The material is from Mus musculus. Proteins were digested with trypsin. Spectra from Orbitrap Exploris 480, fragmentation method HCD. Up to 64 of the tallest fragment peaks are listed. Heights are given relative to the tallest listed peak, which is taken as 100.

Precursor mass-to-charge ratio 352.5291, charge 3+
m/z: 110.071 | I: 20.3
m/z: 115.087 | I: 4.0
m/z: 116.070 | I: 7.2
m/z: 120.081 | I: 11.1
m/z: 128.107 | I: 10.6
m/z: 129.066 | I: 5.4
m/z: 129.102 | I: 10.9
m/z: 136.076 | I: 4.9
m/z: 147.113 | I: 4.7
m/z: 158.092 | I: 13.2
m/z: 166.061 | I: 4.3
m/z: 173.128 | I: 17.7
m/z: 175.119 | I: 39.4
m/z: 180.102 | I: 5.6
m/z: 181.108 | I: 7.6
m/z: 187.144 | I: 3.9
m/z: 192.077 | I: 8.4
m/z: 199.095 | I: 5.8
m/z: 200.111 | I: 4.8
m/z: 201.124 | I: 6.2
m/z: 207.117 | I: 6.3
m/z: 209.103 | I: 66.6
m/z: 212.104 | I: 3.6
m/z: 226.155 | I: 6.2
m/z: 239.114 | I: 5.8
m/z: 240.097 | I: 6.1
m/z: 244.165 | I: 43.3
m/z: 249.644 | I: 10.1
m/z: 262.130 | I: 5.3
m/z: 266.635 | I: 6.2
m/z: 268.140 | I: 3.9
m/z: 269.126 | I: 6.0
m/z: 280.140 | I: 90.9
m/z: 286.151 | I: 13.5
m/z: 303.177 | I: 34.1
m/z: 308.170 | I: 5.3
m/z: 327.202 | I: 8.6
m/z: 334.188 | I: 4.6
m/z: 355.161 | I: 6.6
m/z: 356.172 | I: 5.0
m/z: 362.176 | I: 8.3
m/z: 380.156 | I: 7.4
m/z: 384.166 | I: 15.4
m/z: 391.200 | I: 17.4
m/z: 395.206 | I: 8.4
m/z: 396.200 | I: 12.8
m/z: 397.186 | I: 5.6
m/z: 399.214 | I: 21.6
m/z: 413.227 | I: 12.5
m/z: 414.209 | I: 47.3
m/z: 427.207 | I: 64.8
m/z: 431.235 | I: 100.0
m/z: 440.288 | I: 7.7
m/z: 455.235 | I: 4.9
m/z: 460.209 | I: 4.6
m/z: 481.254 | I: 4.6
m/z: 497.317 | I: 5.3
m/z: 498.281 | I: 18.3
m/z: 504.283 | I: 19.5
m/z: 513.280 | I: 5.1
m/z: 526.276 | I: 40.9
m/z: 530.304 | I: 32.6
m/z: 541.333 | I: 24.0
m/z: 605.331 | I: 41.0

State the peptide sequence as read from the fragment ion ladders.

For precursor m/z 352.5291 and charge 3+: neutral mass 1054.565 Da.

y series from the C-terminal end, starting value H2O + H+ (19.018):
y1 175.119: +156.101 = R
y2 303.177: +128.058 = Q
y3 431.235: +128.058 = Q
y4 530.304: +99.069 = V
From the final y ion to the whole peptide (MH+): 525.27 = a stretch that the mass alone does not identify

b ladder, starting at 1.007 for a proton, read from the N-terminus:
b2 209.103: +208.096 = perhaps A + H (order unknown)
b3 280.140: +71.037 = A
b4 427.207: +147.067 = F
b5 526.276: +99.069 = V

Combined: [208.096 Da]AFVVQQR. These steps give only the mass of each gap.

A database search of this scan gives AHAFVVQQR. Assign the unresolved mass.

208.096: AH, 208.096 by calculation
Whole peptide: calculated 1054.567 Da, measured 1054.565.

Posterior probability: 99%
Ions assigned: imm(H) at 110.071, imm(F) at 120.081, y1-NH3 at 158.092, y1 at 175.119, a2 at 181.108, b2 at 209.103, b3-H2O at 262.130, b3 at 280.140, y2-NH3 at 286.151, y2 at 303.177, int. VVQ at 327.202, int. HAF at 356.172, a4 at 399.214, y3-H2O at 413.227, y3-NH3 at 414.209, b4 at 427.207, y3 at 431.235, a5 at 498.281, y4-NH3 at 513.280, b5 at 526.276, y4 at 530.304